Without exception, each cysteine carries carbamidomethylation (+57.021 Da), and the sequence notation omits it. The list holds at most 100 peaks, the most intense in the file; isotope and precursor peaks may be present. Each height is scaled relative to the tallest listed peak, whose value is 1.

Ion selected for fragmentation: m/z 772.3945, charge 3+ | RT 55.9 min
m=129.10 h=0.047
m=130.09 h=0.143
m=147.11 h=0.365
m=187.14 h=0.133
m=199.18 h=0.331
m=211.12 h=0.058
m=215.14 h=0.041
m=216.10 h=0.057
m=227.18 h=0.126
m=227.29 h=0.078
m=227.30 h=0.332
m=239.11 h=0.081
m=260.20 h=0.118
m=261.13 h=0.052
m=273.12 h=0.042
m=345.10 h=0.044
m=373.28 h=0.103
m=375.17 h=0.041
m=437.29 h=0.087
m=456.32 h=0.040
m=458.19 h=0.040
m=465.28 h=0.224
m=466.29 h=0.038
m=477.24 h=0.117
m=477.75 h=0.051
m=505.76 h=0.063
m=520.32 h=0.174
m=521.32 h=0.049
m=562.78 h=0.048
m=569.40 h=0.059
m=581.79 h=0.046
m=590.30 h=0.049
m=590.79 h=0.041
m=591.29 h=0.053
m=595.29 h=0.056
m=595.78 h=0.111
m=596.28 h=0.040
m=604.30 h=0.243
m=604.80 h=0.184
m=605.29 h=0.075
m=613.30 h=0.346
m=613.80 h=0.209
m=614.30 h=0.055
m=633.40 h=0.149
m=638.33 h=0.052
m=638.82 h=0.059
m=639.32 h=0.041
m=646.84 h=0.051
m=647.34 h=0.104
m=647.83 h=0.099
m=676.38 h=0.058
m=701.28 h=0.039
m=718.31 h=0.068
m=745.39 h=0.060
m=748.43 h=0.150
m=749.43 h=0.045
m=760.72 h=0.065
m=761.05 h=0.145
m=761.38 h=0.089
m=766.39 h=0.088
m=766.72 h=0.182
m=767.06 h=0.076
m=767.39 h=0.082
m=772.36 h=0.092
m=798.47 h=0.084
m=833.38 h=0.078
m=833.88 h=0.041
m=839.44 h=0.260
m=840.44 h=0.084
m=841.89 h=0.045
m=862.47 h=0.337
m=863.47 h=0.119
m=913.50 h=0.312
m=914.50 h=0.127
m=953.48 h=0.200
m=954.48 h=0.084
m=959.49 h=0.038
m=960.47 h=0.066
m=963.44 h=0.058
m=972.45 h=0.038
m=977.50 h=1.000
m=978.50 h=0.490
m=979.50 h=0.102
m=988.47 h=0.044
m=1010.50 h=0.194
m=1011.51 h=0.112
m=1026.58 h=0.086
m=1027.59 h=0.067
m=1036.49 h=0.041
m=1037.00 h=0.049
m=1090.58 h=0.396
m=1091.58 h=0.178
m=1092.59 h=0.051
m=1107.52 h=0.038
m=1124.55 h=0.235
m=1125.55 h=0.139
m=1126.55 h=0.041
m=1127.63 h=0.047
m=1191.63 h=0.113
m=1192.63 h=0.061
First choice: IITHP[Oxidation]NFNGNTLDNDIM[Oxidation]LIK
Conf.: tentative
Neutral mass: 2314.162 Da
Assigned peaks:
  129.10 y1-H2O
  130.09 y1-NH3
  147.11 y1
  187.14 y3++
  199.18 a2
  211.12 internal TH-CO
  215.14 internal IT
  216.10 internal NT
  227.18 b2
  239.11 internal TH
  260.20 y2
  261.13 internal IM[Oxidation]
  273.12 internal GNT
  345.10 internal DND
  373.28 y3
  375.17 internal P[Oxidation]NF
  437.29 a4
  456.32 y4-CH4SO
  458.19 internal LDND
  465.28 b4
  466.29 b4 M+1
  477.24 b8++
  477.75 b8++ M+1
  505.76 b9++
  520.32 y4
  521.32 y4 M+1
  562.78 b10++
  569.40 y5-CH4SO
  604.30 b11-H2O++
  604.80 b11-H2O++ M+1
  613.30 b11++
  613.80 b11++ M+1
  614.30 b11++ M+2
  633.40 y5
  748.43 y6
  749.43 y6 M+1
  766.39 precursor-H2O+++
  766.72 precursor-NH3+++
  767.06 precursor-NH3+++ M+1
  767.39 precursor-NH3+++ M+2
  798.47 y7-CH4SO
  833.38 b15-NH3++
  833.88 b15-NH3++ M+1
  839.44 b7
  840.44 b7 M+1
  841.89 b15++
  862.47 y7
  863.47 y7 M+1
  913.50 y8-CH4SO
  914.50 y8-CH4SO M+1
  953.48 b8
  954.48 b8 M+1
  959.49 y8-H2O
  960.47 y8-NH3
  963.44 b17-NH3++
  977.50 y8
  978.50 y8 M+1
  979.50 y8 M+2
  1010.50 b9
  1011.51 b9 M+1
  1026.58 y9-CH4SO
  1027.59 y9-CH4SO M+1
  1036.49 y18-NH3++
  1037.00 y18-NH3++ M+1
  1090.58 y9
  1091.58 y9 M+1
  1092.59 y9 M+2
  1107.52 b10-NH3
  1124.55 b10
  1125.55 b10 M+1
  1126.55 b10 M+2
  1127.63 y10-CH4SO
  1191.63 y10
  1192.63 y10 M+1

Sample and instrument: The specimen is from Homo sapiens. Proteins were cut into peptides with trypsin. Instrument used: Orbitrap Exploris 480. Fragmentation used: HCD.